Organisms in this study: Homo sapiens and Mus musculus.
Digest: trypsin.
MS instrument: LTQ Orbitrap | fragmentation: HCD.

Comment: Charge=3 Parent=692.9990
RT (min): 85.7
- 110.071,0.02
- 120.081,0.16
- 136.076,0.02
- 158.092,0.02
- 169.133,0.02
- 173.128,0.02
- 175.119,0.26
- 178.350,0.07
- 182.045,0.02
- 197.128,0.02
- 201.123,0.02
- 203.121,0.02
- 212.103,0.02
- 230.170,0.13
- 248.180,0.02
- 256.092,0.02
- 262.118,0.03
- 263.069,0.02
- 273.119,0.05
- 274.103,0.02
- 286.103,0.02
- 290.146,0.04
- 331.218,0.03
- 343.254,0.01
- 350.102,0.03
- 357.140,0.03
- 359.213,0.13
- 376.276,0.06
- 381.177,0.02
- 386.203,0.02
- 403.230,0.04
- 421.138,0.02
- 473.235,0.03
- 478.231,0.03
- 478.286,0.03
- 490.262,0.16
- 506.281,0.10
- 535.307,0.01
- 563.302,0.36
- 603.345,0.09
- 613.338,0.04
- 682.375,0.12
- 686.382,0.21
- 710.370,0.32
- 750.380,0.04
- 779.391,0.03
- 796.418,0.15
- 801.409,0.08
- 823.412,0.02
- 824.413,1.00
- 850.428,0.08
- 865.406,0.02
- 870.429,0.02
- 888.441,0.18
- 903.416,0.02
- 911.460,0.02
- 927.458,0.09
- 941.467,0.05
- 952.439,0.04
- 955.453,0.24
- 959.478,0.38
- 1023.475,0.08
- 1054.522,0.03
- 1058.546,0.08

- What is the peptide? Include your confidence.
  [TMT6plex]-EFGFNMVASDM[Oxidation]ISLDR
Confidence in the match: very strong, 99%

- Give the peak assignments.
  * 175.12 = y(1)
* 290.15 = y(2)
* 403.23 = y(3)
* 490.26 = y(4)
* 603.35 = y(5)
* 750.38 = y(6)
* 865.41 = y(7)
* 952.44 = y(8)
* 1023.48 = y(9)
* 359.21 = b(1)
* 506.28 = b(2)
* 563.30 = b(3)
* 710.37 = b(4)
* 824.41 = b(5)
* 955.45 = b(6)
* 1054.52 = b(7)
* 158.09 = y(1)-NH3
* 273.12 = y(2)-NH3
* 386.20 = y(3)-NH3
* 473.24 = y(4)-NH3
* 686.38 = y(6)-CH4SO
* 801.41 = y(7)-CH4SO
* 888.44 = y(8)-CH4SO
* 959.48 = y(9)-CH4SO
* 1058.55 = y(10)-CH4SO
* 331.22 = a(1)
* 478.29 = a(2)
* 535.31 = a(3)
* 682.38 = a(4)
* 796.42 = a(5)
* 927.46 = a(6)
* 173.13 = int IS-CO
* 201.12 = int IS
* 256.09 = int ASD-H2O
* 262.12 = int FN
* 263.07 = int DM[Oxidation]
* 274.10 = int ASD
* 350.10 = int SDM[Oxidation]
* 421.14 = int ASDM[Oxidation]
* 120.08 = immonium F
* 230.17 = cleaved tag